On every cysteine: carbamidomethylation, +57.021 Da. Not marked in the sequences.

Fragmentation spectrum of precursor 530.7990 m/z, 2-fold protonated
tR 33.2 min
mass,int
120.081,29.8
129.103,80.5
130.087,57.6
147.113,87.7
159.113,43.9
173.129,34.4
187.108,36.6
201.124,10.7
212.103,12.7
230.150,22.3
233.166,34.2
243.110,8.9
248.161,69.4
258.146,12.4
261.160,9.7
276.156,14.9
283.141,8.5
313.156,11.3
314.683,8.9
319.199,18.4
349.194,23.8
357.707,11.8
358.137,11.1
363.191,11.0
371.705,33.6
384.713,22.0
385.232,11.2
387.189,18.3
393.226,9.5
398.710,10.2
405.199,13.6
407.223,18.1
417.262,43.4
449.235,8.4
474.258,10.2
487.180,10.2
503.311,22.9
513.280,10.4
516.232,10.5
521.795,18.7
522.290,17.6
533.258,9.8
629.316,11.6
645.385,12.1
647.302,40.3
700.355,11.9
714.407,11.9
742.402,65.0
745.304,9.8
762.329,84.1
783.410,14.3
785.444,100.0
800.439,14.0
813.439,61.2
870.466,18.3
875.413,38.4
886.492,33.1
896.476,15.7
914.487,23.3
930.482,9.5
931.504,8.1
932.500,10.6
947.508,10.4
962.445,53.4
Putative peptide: LFRNPNATK [almost certain, 99%]
Formula: C47H77N15O13; Calculated monoisotopic mass: 1059.5825 Da; Precursor error: +0.9 ppm; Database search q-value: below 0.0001; Measured neutral mass: 1059.583 Da; Order not fixed by the main ion series: N4-P5
What each peak is: 785.444 = a7; 147.113 = y1; 129.103 = y1-H2O; 248.161 = y2; 742.402 = b6; 813.439 = b7; 130.087 = y1-NH3; 417.262 = b3; 233.166 = a2; 371.705 = b6 2+; 886.492 = a8; 120.081 = immonium F; 914.487 = b8; 230.150 = y2-H2O; 521.795 = precursor-H2O 2+; 319.199 = y3; 407.223 = b7 2+; 522.290 = precursor-NH3 2+; 896.476 = b8-H2O; 783.410 = y7-NH3; 800.439 = y7; 212.103 = internal-NP; 714.407 = a6; 363.191 = b6-NH3 2+; 947.508 = y8; 398.710 = b7-NH3 2+; 474.258 = y8 2+; 261.160 = b2; 930.482 = y8-NH3; 314.683 = b5 2+; 283.141 = internal-PNA; 449.235 = b8-NH3 2+
Another precursor seems to contribute: VSIDNQEEK (2+), giving 187.108 = b2; 276.156 = y2; 405.199 = y3; 533.258 = y4; 647.302 = y5; 762.329 = y6; 875.413 = y7; 962.445 = y8

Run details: In terms of species, the sample is from Fusobacterium nucleatum subsp. nucleatum ATCC 23726. Sample details: strain: ATCC 23726; material: cells; genome: NZ_CP028109.1. Proteins were cut into peptides with trypsin. Measured on Orbitrap Fusion (HCD).